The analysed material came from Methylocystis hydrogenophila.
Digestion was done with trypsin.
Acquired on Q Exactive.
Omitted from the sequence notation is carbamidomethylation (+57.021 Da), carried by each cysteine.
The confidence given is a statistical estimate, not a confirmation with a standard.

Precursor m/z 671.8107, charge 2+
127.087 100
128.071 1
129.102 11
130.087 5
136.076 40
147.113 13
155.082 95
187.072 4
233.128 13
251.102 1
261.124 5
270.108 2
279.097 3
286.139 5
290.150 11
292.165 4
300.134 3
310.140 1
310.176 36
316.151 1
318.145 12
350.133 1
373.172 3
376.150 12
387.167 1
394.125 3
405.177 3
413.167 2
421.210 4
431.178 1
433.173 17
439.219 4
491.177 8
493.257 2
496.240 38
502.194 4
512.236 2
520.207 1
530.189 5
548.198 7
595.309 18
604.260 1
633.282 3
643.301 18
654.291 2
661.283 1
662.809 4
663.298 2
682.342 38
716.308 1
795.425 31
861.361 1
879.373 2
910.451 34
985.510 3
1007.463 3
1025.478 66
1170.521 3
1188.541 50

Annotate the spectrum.
127.087 = a2, 155.082 = b2, 1025.478 = y9, 1188.541 = y10, 136.076 = Y immonium, 496.240 = y4, 682.342 = y6, 310.176 = y2, 910.451 = y8, 795.425 = y7, 595.309 = y5, 643.301 = y11++, 433.173 = b4, 147.113 = y1, 233.128 = internal PY-CO, 376.150 = internal PYD, 318.145 = b3, 290.150 = a3, 129.102 = y1-H2O, 491.177 = internal PYDD, 548.198 = b5, 261.124 = internal PY, 130.087 = y1-NH3, 530.189 = b5-H2O, 286.139 = internal VGE, 439.219 = y3, 662.809 = prec-H2O++, 292.165 = y2-H2O, 421.210 = y3-H2O, 187.072 = internal GE, 394.125 = internal YDD, 373.172 = internal SVGE, 300.134 = b3-H2O, 279.097 = internal YD, 1007.463 = y9-H2O, 405.177 = a4, 1170.521 = y10-H2O, 663.298 = prec-NH3++, 520.207 = a5, 350.133 = internal GEY, 661.283 = b6, 604.260 = internal PYDDL, 431.178 = internal DDLS, 316.151 = internal DLS, 251.102 = internal YD-CO

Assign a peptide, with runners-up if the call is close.
GPYDDLSVGEYK
Chance of being right: 99%
Next best: n/a

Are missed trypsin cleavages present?
None were missed.